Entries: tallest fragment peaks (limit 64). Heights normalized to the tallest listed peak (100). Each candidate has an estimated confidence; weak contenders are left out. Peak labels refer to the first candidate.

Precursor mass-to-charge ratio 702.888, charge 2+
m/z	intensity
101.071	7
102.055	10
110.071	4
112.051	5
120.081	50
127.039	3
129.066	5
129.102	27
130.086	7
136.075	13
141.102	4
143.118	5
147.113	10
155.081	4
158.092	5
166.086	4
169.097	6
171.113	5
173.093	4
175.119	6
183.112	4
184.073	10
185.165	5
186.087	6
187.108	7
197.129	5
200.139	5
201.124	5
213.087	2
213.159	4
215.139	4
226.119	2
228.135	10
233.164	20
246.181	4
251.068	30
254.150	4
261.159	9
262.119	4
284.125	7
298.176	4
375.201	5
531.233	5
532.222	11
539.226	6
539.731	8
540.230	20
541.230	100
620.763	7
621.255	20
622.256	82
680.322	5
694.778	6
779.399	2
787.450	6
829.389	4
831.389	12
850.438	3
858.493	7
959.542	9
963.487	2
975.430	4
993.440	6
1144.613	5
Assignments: {"102.06": "imm(E)", "120.08": "imm(F)", "129.10": "y1-18", "130.09": "y1-17", "147.11": "y1", "233.16": "a2", "246.18": "y2", "261.16": "b2", "375.20": "b3", "787.45": "y7", "858.49": "y8", "959.54": "y9", "1144.61": "y11"}
Top hit: LFNATAAEDLIVK
Estimated probability: 99%
Mods: none; Elemental formula: C64H105N15O20; Explained intensity: 25%; Cleavages seen: 7 of 12; Protein match: Thiamine thiazole synthase, chloroplastic (THI1, A9XHY7); Protein positions: 176-188; Protein's organism: Chlorella vulgaris

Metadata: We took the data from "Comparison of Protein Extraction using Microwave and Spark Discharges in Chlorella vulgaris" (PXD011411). Sample: Chlorella vulgaris. Sample conditions: material: whole cells; treatment: spark discharge; extract: pellet; time: directly processed. Digestion was done with trypsin. The fragmentation method was HCD, and the measurements were made on Q Exactive.